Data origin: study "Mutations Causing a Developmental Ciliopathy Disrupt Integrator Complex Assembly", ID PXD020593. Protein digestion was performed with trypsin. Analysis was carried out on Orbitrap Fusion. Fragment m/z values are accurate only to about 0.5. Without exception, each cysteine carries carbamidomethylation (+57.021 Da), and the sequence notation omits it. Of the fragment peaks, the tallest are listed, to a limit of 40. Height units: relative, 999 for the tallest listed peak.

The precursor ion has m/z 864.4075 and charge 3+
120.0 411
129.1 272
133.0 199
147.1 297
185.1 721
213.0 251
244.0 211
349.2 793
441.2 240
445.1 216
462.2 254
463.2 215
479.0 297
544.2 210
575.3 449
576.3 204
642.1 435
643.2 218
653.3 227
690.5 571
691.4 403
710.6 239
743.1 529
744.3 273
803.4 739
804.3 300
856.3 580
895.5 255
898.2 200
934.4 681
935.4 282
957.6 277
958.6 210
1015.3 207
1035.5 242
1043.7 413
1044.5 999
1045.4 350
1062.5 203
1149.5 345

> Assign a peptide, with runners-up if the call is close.
LVDSFEFNSDQCSQMLDLLTTK (almost certain, 99%)

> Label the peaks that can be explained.
120.0 F immonium, 129.1 y1-18, 147.1 y1, 185.1 a2, 213.0 b2, 349.2 y3, 445.1 y4-17, 462.2 y4, 544.2 b5-18, 575.3 y5, 576.3 y5 iso1, 642.1 b11^2, 690.5 y6, 803.4 y7, 804.3 y7 iso1, 934.4 y8, 935.4 y8 iso1, 1015.3 y17^2, 1044.5 y9-18, 1045.4 y9-18 iso1, 1062.5 y9, 1149.5 y10

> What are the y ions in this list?
y1, y3, y4, y5, y6, y7, y8, y9, y10 and y17.

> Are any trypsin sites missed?
It has none.